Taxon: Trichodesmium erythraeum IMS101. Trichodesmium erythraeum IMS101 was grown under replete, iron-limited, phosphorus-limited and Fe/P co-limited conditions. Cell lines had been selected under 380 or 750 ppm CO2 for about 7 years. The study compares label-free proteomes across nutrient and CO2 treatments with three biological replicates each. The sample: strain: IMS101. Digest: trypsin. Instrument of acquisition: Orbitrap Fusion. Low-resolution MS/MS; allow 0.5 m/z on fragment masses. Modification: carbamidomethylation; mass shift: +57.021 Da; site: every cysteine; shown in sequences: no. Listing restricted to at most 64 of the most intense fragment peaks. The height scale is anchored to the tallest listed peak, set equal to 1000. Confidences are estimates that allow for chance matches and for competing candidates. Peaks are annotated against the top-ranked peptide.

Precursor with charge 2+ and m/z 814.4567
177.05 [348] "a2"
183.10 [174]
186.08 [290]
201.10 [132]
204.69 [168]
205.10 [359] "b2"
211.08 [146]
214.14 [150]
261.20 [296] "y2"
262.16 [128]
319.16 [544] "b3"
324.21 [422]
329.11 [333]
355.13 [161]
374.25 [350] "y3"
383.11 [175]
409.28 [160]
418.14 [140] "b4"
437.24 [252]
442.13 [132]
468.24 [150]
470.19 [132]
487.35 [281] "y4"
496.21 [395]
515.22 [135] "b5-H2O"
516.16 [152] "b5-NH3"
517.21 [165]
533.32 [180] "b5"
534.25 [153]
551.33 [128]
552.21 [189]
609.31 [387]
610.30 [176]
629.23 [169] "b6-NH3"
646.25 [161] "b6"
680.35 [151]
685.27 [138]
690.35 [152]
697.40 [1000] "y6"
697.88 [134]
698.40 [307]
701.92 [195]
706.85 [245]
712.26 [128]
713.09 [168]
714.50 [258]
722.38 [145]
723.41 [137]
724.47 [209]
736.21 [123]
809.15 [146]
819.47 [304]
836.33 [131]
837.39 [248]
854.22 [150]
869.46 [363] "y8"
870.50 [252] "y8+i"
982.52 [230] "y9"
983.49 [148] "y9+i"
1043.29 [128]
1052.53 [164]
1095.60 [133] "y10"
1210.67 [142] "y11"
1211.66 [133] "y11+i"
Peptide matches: {"GFNVDIIGDPLLLNK": "secure"}
Modifications: none
Calculated monoisotopic mass: 1626.8981 Da
Mass error: +0.5 ppm
Matched intensity: 39%
Bond coverage: 10 of 14
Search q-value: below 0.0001
Species: Trichodesmium erythraeum
Neutral mass: 1626.899 Da